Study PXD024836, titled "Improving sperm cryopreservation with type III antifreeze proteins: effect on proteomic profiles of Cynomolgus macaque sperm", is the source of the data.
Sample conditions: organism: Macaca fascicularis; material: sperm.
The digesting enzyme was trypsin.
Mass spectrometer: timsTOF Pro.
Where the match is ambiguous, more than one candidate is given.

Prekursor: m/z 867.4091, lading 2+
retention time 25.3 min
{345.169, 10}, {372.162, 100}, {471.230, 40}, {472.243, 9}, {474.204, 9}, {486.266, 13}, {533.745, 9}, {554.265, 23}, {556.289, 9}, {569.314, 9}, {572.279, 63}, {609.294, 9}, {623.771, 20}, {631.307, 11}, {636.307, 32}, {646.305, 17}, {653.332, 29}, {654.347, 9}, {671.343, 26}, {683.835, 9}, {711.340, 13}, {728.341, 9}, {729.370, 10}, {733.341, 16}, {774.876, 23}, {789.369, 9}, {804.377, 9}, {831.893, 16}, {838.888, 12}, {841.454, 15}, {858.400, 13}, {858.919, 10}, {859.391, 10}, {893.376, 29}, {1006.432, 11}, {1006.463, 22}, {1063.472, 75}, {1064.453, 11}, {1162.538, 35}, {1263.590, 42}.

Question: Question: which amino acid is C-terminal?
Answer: Lysine [K].

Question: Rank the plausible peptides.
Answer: ANWVTVGIC(cam)SSSSTHK - almost certain

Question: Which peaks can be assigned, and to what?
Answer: y4 at 472.243 | y6 at 646.305 | y7 at 733.341 | y8 at 893.376 | y9 at 1006.463 | y10 at 1063.472 | y11 at 1162.538 | y12 at 1263.590 | y14^2 at 774.876 | y15^2 at 831.893 | b3 at 372.162 | b4 at 471.230 | b5 at 572.279 | b6 at 671.343 | b8 at 841.454 | b5-18 at 554.265 | b6-18 at 653.332 | b7-17 at 711.340 | precursor-18^2 at 858.400 | WVTV internal at 486.266

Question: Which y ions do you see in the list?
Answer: y4, y6, y7, y8, y9, y10, y11, y12, y14 and y15.